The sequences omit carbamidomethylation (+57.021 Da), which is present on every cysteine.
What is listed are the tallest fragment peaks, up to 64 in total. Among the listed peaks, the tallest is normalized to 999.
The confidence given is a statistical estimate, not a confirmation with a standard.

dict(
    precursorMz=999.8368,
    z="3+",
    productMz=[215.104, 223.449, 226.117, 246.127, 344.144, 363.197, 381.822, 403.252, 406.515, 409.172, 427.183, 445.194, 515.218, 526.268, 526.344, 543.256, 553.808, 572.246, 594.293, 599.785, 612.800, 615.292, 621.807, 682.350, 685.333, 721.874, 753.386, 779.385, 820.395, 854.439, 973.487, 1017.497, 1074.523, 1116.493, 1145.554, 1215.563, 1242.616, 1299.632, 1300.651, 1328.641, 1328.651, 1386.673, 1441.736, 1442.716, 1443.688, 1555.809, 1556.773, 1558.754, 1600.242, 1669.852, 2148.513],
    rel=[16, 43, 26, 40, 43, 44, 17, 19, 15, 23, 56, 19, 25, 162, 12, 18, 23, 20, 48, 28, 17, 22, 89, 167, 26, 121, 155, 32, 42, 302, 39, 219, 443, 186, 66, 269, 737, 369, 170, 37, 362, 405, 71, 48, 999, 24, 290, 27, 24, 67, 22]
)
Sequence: [+42.0106]-AETTQKHYDVIIIGSGPAGYTAGVYTSR
Reliability: 99%
PTMs: acetylation on the N-terminus | Elemental formula: C133H205N35O44 | Calculated monoisotopic mass: 2996.4880 Da | Measured neutral mass: 2996.489 Da
Interpreted peaks: a2 (215.104); int. GPA (226.117); b3 (344.144); y3 (363.197); b4-H2O (427.183); b4 (445.194); y4 (526.268); y12-H2O(2+) (612.800); y12(2+) (621.807); y6 (682.350); y14-NH3(2+) (685.333); y7 (753.386); b7-H2O (820.395); y8 (854.439); y9 (1017.497); y10 (1074.523); b9 (1116.493); y11 (1145.554); b10 (1215.563); y12 (1242.616); y13 (1299.632); a11 (1300.651); b11 (1328.651); y14 (1386.673); b12 (1441.736); y27(2+) (1442.716); y15 (1443.688); y16 (1556.773); y17 (1669.852)

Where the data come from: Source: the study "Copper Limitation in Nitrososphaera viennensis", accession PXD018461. The sample was sourced from Nitrososphaera viennensis EN76. Sample conditions: strain: EN76; material: cells; treatment: copper limitation (TETA chelator); time: 13 days; extract: TRIzol protein extract. The digesting enzyme was trypsin. The instrument was Q Exactive Plus. Note that fragments of known charge are reported as if singly charged.